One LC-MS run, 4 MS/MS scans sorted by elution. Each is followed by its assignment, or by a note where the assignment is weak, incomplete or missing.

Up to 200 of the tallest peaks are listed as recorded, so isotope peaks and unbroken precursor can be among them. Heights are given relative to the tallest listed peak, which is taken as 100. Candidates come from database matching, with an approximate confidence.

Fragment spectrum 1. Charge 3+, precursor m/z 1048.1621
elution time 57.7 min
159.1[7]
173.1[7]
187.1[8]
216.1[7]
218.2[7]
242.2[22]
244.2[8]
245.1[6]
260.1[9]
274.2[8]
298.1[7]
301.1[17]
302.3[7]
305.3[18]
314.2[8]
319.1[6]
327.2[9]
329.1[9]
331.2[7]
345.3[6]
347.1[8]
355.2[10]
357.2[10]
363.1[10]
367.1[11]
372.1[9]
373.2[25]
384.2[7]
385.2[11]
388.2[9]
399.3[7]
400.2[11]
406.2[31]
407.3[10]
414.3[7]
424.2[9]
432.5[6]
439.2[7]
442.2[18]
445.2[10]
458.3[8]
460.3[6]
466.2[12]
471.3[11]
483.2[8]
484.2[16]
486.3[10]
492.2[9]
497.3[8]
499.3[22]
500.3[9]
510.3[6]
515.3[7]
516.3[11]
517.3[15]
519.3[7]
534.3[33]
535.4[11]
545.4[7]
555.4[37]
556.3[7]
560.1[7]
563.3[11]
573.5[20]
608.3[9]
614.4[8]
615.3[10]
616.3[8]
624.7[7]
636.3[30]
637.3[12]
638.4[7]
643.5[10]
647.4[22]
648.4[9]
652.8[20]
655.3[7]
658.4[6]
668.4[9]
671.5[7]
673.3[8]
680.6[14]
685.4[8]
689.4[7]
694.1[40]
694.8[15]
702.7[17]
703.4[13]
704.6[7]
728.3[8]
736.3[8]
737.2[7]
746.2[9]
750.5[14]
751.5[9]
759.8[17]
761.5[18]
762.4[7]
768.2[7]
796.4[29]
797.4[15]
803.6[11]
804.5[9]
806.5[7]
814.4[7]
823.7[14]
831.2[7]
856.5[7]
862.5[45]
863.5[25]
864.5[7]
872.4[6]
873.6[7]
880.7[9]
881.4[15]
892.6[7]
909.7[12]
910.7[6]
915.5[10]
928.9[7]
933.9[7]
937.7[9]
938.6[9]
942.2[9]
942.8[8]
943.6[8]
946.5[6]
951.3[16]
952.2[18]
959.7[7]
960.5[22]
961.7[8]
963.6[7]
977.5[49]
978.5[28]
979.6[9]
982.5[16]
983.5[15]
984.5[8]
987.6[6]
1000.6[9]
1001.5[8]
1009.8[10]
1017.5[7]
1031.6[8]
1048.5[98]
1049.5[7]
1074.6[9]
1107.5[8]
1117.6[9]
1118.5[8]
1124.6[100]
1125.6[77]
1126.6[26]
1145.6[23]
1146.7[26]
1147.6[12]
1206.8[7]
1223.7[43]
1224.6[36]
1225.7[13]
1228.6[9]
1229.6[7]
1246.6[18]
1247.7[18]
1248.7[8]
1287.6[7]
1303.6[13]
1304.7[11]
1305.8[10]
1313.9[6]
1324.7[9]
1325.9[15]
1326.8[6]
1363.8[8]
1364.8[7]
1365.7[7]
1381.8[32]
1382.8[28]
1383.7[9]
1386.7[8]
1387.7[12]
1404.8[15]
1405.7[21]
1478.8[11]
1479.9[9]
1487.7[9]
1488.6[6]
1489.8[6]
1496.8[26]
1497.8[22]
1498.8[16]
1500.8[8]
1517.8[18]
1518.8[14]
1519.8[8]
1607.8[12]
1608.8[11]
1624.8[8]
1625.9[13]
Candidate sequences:
  KGDVVHC[+57.0215]WYTGTLQ[+0.9840]DGTVFDTNIQTSAK (75%)
Peak annotations: 1124.6: y(10); 1125.6: y(10) isotope; 977.5: y(9); 862.5: y(8); 1223.7: y(11); 1224.6: y(11) isotope; 534.3: y(5); 1381.8: y(13); 406.2: y(4); 636.3: b(6); 796.4: b(7); 978.5: y(9) isotope; 1382.8: y(13) isotope; 1496.8: y(14); 863.5: y(8) isotope; 1145.6: b(9); 499.3: b(5); 960.5: b(17)^2+ or y(9)-NH3; 647.4: y(6); 1497.8: y(14) isotope; 573.5: b(9)^2+; 761.5: y(7); 1246.6: b(10); 305.3: y(3); 1517.8: b(13); 982.5: b(8); 797.4: b(7) isotope; 517.3: y(5)-NH3; 881.4: b(15)^2+; 1404.8: b(12); 1518.8: b(13) isotope; 1625.9: y(15); 1303.6: b(11); 637.3: b(6) isotope; 471.3: a(5); 1304.7: b(11) isotope; 535.4: y(5) isotope; 516.3: y(5)-H2O; 400.2: b(4); 407.3: y(4) isotope; 500.3: b(5) isotope; 1228.6: b(10)-H2O; 1117.6: a(9); 1324.7: y(12); 648.4: y(6) isotope; 1386.7: b(12)-H2O; 762.4: y(7) isotope; 159.1: imm(W); 218.2: y(2)

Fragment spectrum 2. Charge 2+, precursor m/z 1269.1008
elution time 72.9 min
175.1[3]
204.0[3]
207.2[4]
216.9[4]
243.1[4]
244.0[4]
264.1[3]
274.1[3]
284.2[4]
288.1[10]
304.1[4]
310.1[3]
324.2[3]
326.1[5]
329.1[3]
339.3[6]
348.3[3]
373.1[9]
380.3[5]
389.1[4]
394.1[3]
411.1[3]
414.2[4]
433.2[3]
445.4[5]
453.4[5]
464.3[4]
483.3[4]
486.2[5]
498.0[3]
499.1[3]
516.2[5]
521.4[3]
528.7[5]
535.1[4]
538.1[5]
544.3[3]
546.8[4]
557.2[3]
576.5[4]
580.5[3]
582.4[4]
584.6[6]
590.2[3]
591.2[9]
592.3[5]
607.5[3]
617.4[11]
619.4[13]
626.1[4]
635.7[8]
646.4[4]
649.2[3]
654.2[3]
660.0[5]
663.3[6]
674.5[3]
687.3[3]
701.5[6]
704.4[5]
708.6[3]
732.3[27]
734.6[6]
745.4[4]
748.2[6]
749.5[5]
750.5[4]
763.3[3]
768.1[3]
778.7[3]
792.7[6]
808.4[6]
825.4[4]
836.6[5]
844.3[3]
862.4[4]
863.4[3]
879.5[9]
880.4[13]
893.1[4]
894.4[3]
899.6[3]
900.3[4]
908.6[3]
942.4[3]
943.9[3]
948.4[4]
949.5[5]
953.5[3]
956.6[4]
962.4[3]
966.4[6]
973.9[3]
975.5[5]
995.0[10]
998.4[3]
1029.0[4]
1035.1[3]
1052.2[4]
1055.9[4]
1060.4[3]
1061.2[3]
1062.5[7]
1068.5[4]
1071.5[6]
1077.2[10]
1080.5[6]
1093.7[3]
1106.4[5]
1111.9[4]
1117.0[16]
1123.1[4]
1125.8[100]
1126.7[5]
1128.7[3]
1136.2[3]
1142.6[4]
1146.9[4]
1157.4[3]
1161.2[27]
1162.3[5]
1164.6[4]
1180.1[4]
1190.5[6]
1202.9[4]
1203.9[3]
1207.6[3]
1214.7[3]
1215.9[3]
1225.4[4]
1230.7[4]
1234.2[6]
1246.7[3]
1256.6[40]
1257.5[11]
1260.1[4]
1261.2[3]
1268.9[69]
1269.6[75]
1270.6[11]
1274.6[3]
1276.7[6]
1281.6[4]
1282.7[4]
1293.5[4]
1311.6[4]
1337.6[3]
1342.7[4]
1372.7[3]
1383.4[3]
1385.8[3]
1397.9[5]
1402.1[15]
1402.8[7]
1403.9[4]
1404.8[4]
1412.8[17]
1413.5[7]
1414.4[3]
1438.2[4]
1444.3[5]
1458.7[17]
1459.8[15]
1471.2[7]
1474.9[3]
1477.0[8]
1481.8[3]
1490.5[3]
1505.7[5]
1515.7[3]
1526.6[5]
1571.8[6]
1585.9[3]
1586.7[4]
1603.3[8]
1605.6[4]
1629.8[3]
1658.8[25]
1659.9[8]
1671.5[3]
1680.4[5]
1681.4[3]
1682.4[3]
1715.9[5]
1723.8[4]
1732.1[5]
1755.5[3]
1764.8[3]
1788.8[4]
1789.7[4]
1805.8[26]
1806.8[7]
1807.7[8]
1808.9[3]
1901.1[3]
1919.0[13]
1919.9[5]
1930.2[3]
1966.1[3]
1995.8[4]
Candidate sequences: no peptide assigned

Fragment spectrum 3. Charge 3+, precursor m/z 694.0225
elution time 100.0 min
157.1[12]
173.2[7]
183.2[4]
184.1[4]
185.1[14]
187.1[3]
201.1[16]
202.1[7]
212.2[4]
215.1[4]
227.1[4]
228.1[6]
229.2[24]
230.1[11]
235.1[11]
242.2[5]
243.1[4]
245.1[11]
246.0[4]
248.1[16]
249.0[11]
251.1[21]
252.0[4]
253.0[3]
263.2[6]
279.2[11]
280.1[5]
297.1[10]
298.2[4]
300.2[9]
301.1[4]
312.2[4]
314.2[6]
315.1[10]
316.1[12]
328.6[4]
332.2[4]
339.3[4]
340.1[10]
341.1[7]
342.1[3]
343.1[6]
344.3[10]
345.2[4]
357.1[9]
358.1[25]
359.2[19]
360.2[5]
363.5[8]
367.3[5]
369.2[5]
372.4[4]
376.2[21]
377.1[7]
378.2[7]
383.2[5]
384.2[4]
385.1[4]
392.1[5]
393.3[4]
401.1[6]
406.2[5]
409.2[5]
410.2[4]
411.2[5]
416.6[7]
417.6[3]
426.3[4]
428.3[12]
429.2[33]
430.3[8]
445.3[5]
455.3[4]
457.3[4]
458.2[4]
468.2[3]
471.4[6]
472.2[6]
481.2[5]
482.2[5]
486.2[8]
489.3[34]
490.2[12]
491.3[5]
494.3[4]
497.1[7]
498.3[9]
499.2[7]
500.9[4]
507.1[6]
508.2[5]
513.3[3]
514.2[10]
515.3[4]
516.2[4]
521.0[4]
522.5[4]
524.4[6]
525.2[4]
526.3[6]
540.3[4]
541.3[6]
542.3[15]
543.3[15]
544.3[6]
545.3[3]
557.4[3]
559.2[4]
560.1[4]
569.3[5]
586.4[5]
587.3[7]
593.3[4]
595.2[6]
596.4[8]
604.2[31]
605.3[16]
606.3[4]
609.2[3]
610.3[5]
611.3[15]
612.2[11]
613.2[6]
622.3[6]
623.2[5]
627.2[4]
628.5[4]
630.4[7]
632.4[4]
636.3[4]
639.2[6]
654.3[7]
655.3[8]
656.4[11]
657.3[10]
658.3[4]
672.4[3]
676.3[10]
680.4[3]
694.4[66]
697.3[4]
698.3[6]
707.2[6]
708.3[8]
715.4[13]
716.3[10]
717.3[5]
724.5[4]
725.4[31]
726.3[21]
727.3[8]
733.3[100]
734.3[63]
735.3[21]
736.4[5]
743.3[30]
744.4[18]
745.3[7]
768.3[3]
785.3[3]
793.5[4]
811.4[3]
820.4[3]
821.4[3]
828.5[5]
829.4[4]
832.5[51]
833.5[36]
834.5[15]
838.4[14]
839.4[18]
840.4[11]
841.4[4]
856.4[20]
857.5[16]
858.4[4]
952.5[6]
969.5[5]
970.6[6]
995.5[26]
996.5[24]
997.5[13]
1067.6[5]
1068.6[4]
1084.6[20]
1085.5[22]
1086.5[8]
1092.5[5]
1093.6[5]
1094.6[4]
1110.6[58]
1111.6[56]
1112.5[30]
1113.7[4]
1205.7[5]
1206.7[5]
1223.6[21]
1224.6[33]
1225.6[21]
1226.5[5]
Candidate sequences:
  LADEINSIIDYVEDIQTK selected as M+1 (85%)
Peak annotations: 733.3: y(6); 1110.6: y(9); 832.5: y(7); 489.3: y(4); 429.2: b(4); 604.2: y(5); 725.4: b(7)-H2O; 743.3: b(7); 995.5: y(8); 1223.6: y(10); 376.2: y(3); 1084.6: b(10); 856.4: b(8); 839.4: b(8)-NH3; 744.4: b(7) isotope; 248.1: y(2); 605.3: y(5) isotope; 542.3: b(5); 838.4: b(8)-H2O; 185.1: b(2); 490.2: y(4) isotope; 157.1: a(2); 656.4: b(6); 840.4: b(8)-NH3 isotope; 514.2: a(5); 498.3: y(8)^2+; 300.2: b(3); 430.3: b(4) isotope; 377.1: y(3) isotope; 969.5: b(9)

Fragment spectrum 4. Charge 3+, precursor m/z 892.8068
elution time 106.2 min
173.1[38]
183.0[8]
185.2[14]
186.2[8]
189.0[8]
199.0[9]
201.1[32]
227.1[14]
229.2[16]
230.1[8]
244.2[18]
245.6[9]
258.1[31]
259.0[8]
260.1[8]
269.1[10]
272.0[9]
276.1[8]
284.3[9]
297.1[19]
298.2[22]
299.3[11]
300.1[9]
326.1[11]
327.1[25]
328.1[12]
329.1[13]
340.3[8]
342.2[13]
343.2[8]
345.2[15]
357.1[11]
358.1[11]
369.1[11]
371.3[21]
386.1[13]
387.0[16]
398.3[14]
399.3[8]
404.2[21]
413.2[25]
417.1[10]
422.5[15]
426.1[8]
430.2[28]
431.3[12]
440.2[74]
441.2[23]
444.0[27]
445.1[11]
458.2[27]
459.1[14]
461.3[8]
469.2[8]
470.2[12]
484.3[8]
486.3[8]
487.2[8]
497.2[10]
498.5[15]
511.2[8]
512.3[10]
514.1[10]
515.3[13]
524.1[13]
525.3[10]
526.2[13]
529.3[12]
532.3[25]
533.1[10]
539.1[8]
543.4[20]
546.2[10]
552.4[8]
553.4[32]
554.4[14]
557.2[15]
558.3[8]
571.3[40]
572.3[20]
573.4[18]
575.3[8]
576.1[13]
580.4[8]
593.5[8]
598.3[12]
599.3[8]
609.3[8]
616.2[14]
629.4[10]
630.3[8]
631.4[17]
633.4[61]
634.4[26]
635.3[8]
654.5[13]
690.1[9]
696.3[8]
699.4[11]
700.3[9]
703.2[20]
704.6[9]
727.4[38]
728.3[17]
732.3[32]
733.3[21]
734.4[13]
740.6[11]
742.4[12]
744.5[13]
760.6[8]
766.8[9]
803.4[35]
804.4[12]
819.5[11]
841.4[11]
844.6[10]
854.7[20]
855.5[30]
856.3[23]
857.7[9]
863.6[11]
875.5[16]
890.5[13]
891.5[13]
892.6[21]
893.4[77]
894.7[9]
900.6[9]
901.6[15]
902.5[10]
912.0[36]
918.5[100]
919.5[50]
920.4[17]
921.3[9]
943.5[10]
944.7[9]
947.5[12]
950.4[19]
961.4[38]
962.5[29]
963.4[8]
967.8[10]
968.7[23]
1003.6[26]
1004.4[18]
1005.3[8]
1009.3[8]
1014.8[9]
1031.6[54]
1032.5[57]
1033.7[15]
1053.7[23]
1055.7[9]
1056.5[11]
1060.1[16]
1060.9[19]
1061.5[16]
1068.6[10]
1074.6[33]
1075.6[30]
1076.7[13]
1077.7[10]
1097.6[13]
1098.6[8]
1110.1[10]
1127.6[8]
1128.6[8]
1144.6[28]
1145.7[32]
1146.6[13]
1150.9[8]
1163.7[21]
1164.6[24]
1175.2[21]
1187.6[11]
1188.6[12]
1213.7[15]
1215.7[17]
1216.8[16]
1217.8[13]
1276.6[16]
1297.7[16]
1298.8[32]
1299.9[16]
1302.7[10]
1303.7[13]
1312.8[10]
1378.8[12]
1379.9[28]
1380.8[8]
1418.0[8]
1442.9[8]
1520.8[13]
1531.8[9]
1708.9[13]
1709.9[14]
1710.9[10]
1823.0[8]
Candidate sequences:
  SLSGLLPAQTSLEYALLDAVTQQEK selected as M+1 (65%)
  SLSGLLPAQ[+0.9840]TSLEYALLDAVTQQEK (5%)
Peak annotations, taking the likeliest candidate: 918.5: y(8); 440.2: b(5)-H2O; 633.4: y(5); 1031.6: y(9); 919.5: y(8) isotope; 571.3: b(6); 173.1: a(2); 803.4: y(7); 553.4: b(6)-H2O; 732.3: y(6); 201.1: b(2); 258.1: y(2)-H2O; 1144.6: y(10); 458.2: b(5); 634.4: y(5) isotope; 532.3: y(4); 441.2: b(5)-H2O isotope; 404.2: y(3); 854.7: y(15)^2+; 572.3: b(6) isotope; 1215.7: y(11); 1297.7: b(13); 1216.8: y(11) isotope; 345.2: b(4); 554.4: b(6)-H2O isotope; 515.3: y(4)-NH3; 804.4: y(7) isotope; 1378.8: y(12); 1531.8: b(15); 690.1: y(12)^2+; 1055.7: b(11); 276.1: y(2); 1442.9: b(14)-H2O; 183.0: b(2)-H2O

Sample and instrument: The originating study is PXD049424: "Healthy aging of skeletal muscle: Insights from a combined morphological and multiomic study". The sample was obtained from Homo sapiens. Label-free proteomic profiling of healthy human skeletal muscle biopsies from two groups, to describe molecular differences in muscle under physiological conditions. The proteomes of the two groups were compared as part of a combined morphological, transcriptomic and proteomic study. Digest: trypsin. Fragmentation was carried out by HCD, with Orbitrap Fusion Lumos as the instrument. Fragment m/z values are accurate only to about 0.5.